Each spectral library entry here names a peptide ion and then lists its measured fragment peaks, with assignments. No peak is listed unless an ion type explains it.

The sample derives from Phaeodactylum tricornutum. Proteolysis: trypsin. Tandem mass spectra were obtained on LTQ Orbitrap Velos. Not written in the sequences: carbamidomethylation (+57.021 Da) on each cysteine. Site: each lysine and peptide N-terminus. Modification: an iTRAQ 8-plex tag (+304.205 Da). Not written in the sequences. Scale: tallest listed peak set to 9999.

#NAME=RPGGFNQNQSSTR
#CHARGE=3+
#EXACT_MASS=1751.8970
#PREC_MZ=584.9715
101.071 [668] imm(Q)
175.119 [1963] y1
231.159 [1248] b1^2+
259.141 [535] y2-NH3
276.168 [416] y2
305.211 [452] cleaved tag
328.193 [437] b4-NH3^2+
363.197 [613] y3
410.246 [490] b5^2+
450.231 [1991] y4
461.312 [463] b1
467.261 [1460] b6^2+
531.291 [1760] b7^2+
578.290 [1493] y5
578.968 [1549] parent-H2O^3+
579.297 [9999] parent-NH3^3+
588.315 [1793] b8^2+
652.343 [1081] b9^2+
655.380 [919] b4-NH3
687.350 [590] b10-NH3^2+
692.331 [2161] y6
695.863 [753] b10^2+
730.366 [458] b11-H2O^2+
819.475 [445] b5
820.386 [913] y7
933.516 [602] b6
1292.606 [844] y12
Conf.: very strong